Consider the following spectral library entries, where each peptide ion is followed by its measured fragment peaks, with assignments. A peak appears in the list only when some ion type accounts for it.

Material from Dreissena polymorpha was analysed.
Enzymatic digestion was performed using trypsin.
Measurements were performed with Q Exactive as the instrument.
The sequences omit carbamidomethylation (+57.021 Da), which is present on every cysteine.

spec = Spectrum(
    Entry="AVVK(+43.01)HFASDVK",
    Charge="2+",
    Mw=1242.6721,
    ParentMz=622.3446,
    ions=[(110.072,32,"H immonium"),(120.081,14,"F immonium"),(129.102,100,"y1-H2O"),(130.086,29,"y1-NH3"),(143.118,34,"a2"),(147.113,52,"y1"),(159.077,3,"internal AS"),(171.113,41,"b2"),(228.170,12,"y2-H2O"),(246.181,63,"y2"),(270.181,10,"b3"),(271.178,3,"internal VK(+43.01)"),(285.134,3,"internal HF"),(402.204,10,"y7^2+"),(441.284,2,"b4"),(448.239,4,"y4"),(519.274,12,"y5"),(561.314,2,"b5-NH3"),(578.348,5,"b5"),(613.829,4,"precursor-NH3^2+"),(666.349,20,"y6"),(785.394,8,"y7-H2O"),(803.404,34,"y7"),(957.480,3,"y8-NH3"),(974.498,3,"y8"),(981.471,8,"b9-NH3"),(1056.544,7,"y9-NH3"),(1073.575,3,"y9")]
)
Posterior probability: 0.90